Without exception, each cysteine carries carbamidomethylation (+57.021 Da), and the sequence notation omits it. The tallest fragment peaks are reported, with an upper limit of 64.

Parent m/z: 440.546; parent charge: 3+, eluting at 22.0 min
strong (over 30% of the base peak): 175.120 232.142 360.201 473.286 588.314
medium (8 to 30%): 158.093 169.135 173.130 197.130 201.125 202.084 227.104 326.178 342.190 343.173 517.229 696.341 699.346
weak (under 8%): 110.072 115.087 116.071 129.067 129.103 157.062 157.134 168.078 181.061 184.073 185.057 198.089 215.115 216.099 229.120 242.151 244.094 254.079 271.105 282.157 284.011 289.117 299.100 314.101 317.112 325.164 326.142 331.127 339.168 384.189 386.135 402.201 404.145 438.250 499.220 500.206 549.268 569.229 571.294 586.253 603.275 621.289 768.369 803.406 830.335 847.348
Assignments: 175.12 is y1, 232.14 is y2, 360.20 is y3, 473.29 is y4, 588.31 is y5, 803.41 is y7, 201.13 is b2, 402.20 is b4, 517.23 is b5, 847.35 is b8, 158.09 is y1-17, 215.12 is y2-17, 342.19 is y3-18, 343.17 is y3-17, 699.35 is y6-17, 384.19 is b4-18, 499.22 is b5-18, 500.21 is b5-17, 586.25 is b6-18, 173.13 is a2, 184.07 is internal SN-18, 198.09 is internal SQ-18, 202.08 is internal SN, 216.10 is internal SQ, 229.12 is internal DI, 242.15 is internal IQ, 244.09 is internal QD, 271.11 is internal SNS-18, 289.12 is internal SNS, 299.10 is internal NSD-18, 317.11 is internal NSD, 331.13 is internal DSQ, 404.15 is internal SNSD
Call: LSNSDSQDIQGR (confidence 99%)
Calculated mass: 1318.6113 Da
Matched intensity: 74%
Bonds covered: 8 of 11
Protein's organism: Homo sapiens
Residues the ladder does not order: L1-S2, N3-S4, S6-Q7

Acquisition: Derived from Homo sapiens. The protein sample was treated with trypsin for digestion. MS/MS fragmentation: HCD.